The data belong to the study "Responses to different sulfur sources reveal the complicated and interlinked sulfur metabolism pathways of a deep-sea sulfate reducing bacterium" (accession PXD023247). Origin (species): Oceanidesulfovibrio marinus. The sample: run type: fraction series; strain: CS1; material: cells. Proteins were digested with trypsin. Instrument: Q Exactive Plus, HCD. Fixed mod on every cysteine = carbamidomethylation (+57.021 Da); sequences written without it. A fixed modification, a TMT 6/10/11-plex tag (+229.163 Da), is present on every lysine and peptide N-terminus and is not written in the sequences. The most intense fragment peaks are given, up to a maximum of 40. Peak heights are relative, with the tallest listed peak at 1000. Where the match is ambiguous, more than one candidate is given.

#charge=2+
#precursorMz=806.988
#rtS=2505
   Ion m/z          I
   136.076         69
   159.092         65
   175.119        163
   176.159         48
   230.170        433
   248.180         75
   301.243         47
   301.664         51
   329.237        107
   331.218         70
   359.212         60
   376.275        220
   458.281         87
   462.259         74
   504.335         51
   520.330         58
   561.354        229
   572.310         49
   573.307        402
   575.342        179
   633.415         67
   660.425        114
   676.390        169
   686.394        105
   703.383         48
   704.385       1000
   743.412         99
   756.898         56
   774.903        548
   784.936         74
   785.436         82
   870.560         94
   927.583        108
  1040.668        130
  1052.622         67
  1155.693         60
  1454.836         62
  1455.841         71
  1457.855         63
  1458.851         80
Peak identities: 376.28 (y(1)); 504.34 (y(3)); 561.35 (y(4)); 660.43 (y(5)); 870.56 (y(7)); 927.58 (y(8)); 1040.67 (y(9)); 1155.69 (y(10)); 329.24 (b(1)); 458.28 (b(2)); 573.31 (b(3)); 686.39 (b(4)); 743.41 (b(5)); 1052.62 (b(8)); 301.24 (a(1)); 230.17 (tag ion)
Candidate: VEDLGPIVGGAK
Confidence in the match: confident
Modified residues: only the fixed ones
Chemical formula: C67[13C]8H127N15[15N]2O21
Monoisotopic mass: 1611.9602 Da
Precursor neutral mass: 1611.961 Da
Order not fixed by the main ion series: P6-I7, G10-A11